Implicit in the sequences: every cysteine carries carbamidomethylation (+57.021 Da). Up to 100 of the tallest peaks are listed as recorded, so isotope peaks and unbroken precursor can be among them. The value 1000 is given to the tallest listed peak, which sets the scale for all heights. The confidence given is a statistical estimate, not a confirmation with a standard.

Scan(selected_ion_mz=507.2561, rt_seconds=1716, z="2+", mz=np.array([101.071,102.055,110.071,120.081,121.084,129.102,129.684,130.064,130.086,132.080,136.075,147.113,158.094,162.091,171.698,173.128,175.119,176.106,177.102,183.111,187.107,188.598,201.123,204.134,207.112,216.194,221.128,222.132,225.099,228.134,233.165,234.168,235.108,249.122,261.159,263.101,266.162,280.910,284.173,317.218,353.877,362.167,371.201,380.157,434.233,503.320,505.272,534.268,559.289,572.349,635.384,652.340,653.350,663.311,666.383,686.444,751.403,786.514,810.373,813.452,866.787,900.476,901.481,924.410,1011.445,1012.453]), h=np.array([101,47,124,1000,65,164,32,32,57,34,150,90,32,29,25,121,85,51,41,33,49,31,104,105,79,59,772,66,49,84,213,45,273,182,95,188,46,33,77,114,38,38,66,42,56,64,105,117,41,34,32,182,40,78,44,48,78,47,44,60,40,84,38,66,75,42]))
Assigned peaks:
175.119  y1+ +R
434.233  y4+ +TTG
505.272  y5+ +A
652.340  y6+ +F
751.403  y7+ +V
263.101  b2+ +DF
362.167  b3+ +V
158.094  y1-NH3+
663.311  b6-H2O+
235.108  a2+
120.081  immonium F
121.084  immonium F isotope
Peptide call: DFVFATTGR - confident
Modifications: none; Elemental formula: C46H68N12O14; Theoretical neutral mass: 1012.4978 Da; Precursor mass error: -0.1 ppm; Explained intensity: 33%; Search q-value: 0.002; Species: Anncaliia algerae; Order not shown by the fragments: D1-F2, T6-G8
Further peaks fit a co-eluting peptide: TFIFSNFEYSHK/3 at m/z 507.25, with y1+ 147.113, b2+ 249.122, y3+ 371.201, y6+ 810.373, y7+ 924.410, y8+ 1011.445

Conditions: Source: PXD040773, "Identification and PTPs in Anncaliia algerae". Organism(s): Anncaliia algerae. Spores germinated 2 h at 20 °C; polar tubes sonicated and purified by centrifugation; proteins extracted (total SDS/DTT, SDS, or sequential SDS then DTT), trypsin digested; nano-LC C18, Q Exactive HF-X, data-dependent acquisition, Mascot search. Recorded for this sample: material: purified polar tubes from germinated spores; extract: total extract: 2.5% SDS with 100 mM DTT. Digestion enzyme: trypsin. Fragmentation was done with HCD.